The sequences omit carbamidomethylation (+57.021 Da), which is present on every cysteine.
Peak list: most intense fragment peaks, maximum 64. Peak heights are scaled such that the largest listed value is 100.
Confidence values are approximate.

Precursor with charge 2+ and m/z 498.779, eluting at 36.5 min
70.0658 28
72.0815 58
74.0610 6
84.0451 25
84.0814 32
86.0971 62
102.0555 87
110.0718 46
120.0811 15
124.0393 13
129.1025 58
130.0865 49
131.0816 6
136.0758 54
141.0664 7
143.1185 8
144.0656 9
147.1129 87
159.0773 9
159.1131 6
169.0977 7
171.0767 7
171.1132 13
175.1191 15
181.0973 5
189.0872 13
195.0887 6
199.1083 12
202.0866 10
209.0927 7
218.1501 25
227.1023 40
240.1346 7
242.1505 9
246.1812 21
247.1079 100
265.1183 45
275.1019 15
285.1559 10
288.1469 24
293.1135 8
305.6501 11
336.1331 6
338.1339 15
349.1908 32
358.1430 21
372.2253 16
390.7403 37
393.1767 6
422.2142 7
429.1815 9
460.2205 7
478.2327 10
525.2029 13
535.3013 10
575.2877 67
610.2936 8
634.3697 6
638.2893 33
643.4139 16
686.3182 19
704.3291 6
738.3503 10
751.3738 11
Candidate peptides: {"DTHGNLLVK": 0.99}
Modified residues: none; Formula: C43H73N13O14; Theoretical neutral mass: 995.5400 Da; Share of listed intensity explained: 40%; Source protein: EGF-like domain-containing protein C02B10.3 (C02B10.3, O44443); Position in protein: 24-32; Species: Caenorhabditis elegans; Order not shown by the fragments: D1-T2, G4-N5
Interpreted peaks: 72.0815 = imm V, 74.0610 = imm T, 84.0814 = imm K-NH3, 86.0971 = imm L/I, 110.0718 = imm H, 129.1025 = y1-H2O+, 130.0865 = y1-NH3+, 147.1129 = y1+, 189.0872 = a2+, 246.1812 = y2+, 285.1559 = internal-GNL, 336.1331 = b3-H2O+, 390.7403 = y7++, 422.2142 = internal-HGNL, 525.2029 = b5+, 610.2936 = a6+, 638.2893 = b6+, 643.4139 = y6+, 751.3738 = b7+
Further peaks fit a co-eluting peptide: EYEPEMAK, 2+, precursor 498.72. Ions: 218.1501 = y2+, 293.1135 = b2+, 349.1908 = y3+, 478.2327 = y4+, 575.2877 = y5+, 704.3291 = y6+

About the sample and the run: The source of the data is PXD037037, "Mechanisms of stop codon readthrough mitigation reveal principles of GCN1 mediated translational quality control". The study covers Caenorhabditis elegans and Homo sapiens. Enzymatic digestion was performed using trypsin. Instrument: Q Exactive HF (fragmentation by HCD).